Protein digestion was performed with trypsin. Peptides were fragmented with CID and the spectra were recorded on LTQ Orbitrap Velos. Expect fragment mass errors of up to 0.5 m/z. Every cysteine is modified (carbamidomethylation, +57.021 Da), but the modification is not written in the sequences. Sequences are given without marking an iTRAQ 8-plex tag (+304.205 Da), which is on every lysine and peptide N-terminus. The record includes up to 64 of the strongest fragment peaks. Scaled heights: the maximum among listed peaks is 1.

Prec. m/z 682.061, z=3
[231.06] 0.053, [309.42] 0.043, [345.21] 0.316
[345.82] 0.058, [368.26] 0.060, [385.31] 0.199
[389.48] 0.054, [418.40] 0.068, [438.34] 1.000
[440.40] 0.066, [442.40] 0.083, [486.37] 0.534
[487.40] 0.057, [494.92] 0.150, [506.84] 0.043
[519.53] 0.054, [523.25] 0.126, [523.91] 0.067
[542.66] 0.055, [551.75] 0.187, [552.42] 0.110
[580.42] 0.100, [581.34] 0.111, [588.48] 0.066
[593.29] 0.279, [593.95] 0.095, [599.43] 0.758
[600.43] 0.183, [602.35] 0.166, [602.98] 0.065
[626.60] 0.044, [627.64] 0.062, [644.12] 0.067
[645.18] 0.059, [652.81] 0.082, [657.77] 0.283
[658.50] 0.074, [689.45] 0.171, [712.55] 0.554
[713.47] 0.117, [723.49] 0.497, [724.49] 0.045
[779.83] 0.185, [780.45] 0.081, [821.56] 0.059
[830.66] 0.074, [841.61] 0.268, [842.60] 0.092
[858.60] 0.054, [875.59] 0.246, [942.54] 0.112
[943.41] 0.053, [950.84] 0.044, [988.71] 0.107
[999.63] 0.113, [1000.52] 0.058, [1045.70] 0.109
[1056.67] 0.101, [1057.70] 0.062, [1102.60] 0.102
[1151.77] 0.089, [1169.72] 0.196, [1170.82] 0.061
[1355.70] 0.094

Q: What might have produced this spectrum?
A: RLDADLGGTEILTPLR - secure

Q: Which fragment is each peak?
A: b3++ = 345.21 | y3-NH3 = 368.26 | y3 = 385.31 | b5++ = 438.34 | y4 = 486.37 | y4 13C = 487.40 | b6++ = 494.92 | b7++ = 523.25 | b8++ = 551.75 | y5-H2O = 581.34 | b9-H2O++ = 593.29 | y5 = 599.43 | y5 13C = 600.43 | b9++ = 602.35 | b3 = 689.45 | y6 = 712.55 | y6 13C = 713.47 | b11++ = 723.49 | b12++ = 779.83 | b13-H2O++ = 821.56 | b13++ = 830.66 | y7 = 841.61 | y7 13C = 842.60 | b5-NH3 = 858.60 | b5 = 875.59 | y8 = 942.54 | y8 13C = 943.41 | b6 = 988.71 | y9 = 999.63 | y9 13C = 1000.52 | b7 = 1045.70 | y10 = 1056.67 | y10 13C = 1057.70 | b8 = 1102.60 | y11-H2O = 1151.77 | y11 = 1169.72 | y11 13C = 1170.82 | y13 = 1355.70

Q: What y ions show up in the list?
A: y3, y4, y5, y6, y7, y8, y9, y10, y11 and y13.